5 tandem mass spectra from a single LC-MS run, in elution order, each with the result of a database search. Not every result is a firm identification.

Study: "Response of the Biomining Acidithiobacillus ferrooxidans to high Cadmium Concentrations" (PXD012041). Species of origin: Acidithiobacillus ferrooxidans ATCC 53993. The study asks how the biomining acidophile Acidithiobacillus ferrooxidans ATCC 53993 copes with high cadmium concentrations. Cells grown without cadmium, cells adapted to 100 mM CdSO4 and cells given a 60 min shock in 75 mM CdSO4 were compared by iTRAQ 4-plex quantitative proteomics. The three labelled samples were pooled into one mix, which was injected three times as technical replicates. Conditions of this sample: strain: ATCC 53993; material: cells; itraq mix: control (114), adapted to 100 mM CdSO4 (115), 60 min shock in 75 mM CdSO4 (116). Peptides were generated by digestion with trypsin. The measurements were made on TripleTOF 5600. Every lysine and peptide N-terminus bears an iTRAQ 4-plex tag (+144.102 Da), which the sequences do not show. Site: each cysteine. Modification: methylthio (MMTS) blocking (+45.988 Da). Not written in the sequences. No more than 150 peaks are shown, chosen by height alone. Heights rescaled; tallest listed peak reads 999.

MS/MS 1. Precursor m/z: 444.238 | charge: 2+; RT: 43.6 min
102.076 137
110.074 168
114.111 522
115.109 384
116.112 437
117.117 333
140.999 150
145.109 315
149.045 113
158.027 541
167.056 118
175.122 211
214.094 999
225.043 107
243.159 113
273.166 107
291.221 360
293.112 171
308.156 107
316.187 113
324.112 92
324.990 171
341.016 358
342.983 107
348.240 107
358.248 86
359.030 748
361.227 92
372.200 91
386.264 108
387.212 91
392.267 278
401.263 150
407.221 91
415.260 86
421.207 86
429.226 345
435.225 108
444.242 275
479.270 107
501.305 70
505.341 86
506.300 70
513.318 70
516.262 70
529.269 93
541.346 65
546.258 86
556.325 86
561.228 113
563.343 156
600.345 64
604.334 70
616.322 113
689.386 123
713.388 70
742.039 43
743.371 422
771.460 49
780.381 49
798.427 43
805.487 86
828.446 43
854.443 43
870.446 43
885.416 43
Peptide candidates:
1. VGAPM[+15.9949]PR - 0.25
Peak annotations:
114.111 reporter ion
115.109 reporter ion
116.112 reporter ion
117.117 reporter ion
145.109 tag ion
516.262 y4
616.322 b5
713.388 b6

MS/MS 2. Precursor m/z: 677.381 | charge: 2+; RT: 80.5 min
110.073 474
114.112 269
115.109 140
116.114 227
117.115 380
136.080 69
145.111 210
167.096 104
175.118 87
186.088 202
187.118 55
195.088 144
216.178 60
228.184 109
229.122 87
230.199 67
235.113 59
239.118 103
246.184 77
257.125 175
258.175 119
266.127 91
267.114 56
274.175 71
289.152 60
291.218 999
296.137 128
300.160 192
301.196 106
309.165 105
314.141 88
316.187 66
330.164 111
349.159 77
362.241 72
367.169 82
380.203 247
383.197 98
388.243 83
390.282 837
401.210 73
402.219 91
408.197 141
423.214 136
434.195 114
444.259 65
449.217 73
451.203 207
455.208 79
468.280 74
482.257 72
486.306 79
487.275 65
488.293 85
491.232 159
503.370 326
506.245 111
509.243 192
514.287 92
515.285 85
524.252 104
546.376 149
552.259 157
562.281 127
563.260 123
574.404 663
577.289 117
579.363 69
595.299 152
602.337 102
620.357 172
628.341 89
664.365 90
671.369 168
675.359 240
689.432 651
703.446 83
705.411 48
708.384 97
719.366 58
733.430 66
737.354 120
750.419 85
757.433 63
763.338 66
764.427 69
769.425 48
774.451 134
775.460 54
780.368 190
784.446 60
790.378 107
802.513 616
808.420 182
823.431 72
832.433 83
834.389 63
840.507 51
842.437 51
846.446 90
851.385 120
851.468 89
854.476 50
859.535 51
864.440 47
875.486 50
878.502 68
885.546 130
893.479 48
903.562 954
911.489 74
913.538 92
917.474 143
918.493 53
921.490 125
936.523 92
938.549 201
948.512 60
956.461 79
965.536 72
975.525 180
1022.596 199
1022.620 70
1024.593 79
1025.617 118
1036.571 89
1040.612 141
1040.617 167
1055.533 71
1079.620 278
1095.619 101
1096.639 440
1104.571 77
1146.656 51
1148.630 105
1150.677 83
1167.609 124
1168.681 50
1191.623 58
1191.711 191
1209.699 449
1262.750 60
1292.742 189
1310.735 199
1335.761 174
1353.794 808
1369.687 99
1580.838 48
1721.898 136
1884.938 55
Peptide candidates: no reliable match

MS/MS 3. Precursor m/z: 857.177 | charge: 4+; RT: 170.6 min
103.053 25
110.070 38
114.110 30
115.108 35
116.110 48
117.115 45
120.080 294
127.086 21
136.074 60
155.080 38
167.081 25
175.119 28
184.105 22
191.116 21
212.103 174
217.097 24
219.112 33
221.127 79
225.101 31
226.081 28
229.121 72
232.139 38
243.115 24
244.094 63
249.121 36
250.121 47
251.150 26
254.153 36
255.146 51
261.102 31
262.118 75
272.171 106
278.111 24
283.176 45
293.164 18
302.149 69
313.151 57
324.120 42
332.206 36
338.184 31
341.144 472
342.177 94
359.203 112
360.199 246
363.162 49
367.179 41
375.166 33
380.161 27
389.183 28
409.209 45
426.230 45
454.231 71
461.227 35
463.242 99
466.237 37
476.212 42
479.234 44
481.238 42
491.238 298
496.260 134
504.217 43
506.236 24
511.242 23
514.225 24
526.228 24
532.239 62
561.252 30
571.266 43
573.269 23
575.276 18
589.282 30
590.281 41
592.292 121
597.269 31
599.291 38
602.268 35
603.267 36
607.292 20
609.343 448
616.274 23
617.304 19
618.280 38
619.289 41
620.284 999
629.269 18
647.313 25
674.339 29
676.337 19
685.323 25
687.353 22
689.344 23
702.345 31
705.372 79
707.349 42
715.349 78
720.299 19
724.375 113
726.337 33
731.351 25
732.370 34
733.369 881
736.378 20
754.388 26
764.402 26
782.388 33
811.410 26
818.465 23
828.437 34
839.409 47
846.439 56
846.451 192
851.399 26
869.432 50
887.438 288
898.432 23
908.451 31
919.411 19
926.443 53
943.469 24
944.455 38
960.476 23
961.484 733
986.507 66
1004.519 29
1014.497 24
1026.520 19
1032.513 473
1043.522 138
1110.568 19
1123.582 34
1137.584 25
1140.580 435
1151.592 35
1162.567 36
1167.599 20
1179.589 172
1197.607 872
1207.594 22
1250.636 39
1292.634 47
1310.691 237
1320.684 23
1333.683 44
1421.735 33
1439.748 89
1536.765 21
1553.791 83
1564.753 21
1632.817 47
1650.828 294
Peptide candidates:
1. SQMELLDAFATFNYPNEIGPGVYDIHSPR - 0.99
Calculated monoisotopic mass: 3424.6520 Da
Bonds covered: 25 of 28
Protein match: 5-methyltetrahydropteroyltriglutamate--homocysteine methyltransferase (metE, B5ELU7)
Location: 698-726
Order taken from the database: T11-Y14
Peak annotations:
110.070 immonium H
114.110 reporter ion
115.108 reporter ion
116.110 reporter ion
117.115 reporter ion
120.080 immonium F
127.086 int. GP-CO
136.074 immonium Y
155.080 int. GP
175.119 y1
191.116 int. AF-CO
212.103 int. PN
219.112 int. AF
225.101 int. HS
226.081 int. NE-H2O
229.121 int. LD
232.139 b1
244.094 int. NE
251.150 int. IH
255.146 y2-NH3
262.118 int. FN
272.171 y2
332.206 a2
338.184 int. IHS
341.144 int. PNE
342.177 y3-NH3
359.203 y3
360.199 b2
375.166 int. NYP
454.231 int. PNEI
463.242 a3
479.234 y4-NH3
491.238 b3
496.260 y4
526.228 int. TFNY
532.239 int. PGVYD
592.292 a4
602.268 b4-H2O
603.267 b4-NH3
609.343 y5
620.284 b4
705.372 a5
707.349 y6-NH3
715.349 b5-H2O
724.375 y6
733.369 b5
828.437 b6-H2O
846.451 b6
869.432 y7-H2O
887.438 y7
898.432 y24^3+
943.469 b7-H2O
944.455 b7-NH3
961.484 b7
986.507 y8
1004.519 a8
1014.497 b8-H2O
1026.520 y9-NH3
1032.513 b8
1043.522 y9
1140.580 y10
1151.592 a9
1162.567 b9-NH3
1179.589 b9
1197.607 y11
1250.636 b10
1310.691 y12
1333.683 b11-H2O
1421.735 y13-H2O
1439.748 y13
1536.765 y14-NH3
1553.791 y14
1632.817 y15-H2O
1650.828 y15

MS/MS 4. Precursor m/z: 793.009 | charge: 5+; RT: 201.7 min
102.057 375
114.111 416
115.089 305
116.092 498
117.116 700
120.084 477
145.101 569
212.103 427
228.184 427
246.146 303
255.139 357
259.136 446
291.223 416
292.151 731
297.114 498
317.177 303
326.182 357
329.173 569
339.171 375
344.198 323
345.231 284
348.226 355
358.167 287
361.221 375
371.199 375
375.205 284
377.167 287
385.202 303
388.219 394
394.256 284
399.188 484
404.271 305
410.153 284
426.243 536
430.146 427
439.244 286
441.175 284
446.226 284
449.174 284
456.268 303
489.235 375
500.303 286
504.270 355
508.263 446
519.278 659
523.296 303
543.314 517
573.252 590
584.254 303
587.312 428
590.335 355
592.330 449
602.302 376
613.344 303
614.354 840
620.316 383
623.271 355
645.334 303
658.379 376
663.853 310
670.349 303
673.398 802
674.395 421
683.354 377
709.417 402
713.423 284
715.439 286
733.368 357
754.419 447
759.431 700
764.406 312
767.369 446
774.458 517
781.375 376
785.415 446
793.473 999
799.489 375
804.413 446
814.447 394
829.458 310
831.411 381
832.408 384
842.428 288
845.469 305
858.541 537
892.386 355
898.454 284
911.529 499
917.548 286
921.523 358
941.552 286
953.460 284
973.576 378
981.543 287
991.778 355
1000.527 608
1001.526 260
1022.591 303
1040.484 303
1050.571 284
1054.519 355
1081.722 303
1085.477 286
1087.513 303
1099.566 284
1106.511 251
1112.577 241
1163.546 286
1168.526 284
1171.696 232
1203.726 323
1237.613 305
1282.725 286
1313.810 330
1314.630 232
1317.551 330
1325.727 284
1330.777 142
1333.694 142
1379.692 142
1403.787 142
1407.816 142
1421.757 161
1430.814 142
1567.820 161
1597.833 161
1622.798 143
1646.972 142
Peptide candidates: not identified

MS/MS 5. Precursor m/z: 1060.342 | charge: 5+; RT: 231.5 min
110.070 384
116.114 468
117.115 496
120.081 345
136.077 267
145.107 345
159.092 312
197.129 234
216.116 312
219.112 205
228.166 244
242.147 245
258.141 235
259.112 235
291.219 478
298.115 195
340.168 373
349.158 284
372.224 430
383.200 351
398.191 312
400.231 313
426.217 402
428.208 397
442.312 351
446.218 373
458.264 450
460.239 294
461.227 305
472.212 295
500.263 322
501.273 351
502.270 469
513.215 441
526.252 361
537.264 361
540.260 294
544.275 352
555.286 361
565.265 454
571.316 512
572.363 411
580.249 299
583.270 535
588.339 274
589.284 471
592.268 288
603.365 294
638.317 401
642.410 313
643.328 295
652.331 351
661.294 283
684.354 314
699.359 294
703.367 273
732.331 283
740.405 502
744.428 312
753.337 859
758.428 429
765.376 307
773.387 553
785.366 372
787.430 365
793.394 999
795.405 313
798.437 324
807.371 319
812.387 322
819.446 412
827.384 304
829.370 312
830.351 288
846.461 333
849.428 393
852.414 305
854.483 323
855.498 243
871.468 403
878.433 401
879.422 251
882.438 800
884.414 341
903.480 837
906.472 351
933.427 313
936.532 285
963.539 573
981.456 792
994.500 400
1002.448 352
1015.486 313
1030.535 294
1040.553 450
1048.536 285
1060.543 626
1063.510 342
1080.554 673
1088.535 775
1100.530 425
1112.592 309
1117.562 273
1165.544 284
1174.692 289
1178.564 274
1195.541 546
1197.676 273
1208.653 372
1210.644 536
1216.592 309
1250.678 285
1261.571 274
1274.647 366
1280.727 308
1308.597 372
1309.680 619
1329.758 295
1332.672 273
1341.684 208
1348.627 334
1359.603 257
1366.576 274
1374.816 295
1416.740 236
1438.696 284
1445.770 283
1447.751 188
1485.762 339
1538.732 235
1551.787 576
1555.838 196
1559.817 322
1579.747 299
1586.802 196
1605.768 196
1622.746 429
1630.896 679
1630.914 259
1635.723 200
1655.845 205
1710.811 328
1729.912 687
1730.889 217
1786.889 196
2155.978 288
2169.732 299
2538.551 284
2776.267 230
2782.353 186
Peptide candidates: not identified